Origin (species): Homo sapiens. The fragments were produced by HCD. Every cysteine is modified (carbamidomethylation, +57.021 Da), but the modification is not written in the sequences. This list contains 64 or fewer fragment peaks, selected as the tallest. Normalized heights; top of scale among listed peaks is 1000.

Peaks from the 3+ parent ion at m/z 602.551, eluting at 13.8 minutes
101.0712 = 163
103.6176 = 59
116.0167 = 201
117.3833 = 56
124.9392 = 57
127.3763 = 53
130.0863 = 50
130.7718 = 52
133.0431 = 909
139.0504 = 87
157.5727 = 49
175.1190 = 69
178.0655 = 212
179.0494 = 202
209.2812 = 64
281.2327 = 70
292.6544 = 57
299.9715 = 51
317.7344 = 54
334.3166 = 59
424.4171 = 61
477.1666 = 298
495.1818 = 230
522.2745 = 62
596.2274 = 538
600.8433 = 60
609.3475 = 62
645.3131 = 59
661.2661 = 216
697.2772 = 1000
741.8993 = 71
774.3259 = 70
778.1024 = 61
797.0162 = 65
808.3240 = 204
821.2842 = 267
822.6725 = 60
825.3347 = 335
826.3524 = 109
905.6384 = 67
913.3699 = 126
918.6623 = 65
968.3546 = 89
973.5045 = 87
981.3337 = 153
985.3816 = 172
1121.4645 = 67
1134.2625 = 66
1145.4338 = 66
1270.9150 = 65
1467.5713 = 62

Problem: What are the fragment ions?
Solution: 101.0712 imm Q | 133.0431 a1+ | 175.1190 y1+ | 477.1666 b3+ | 495.1818 y3+ | 596.2274 y4+ | 661.2661 b5+ | 697.2772 y5+ | 821.2842 b6+ | 825.3347 y6+ | 968.3546 y7-NH3+ | 985.3816 y7+ | 1467.5713 y11-H2O+

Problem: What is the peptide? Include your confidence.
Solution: CCRPSCCQTTCCR
How sure: 99%
Could also be: -

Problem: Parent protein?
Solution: Keratin-associated protein 4-2 (KRTAP4-2, Q9BYR5), residues 20 to 32; number of other genes with the same peptide: 6.

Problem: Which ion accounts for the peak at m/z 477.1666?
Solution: At m/z 477.1666: b3+, corresponding to the first 3 residues (CCR), charge 1+.

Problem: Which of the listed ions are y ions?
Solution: y1, y3, y4, y5, y6 and y7.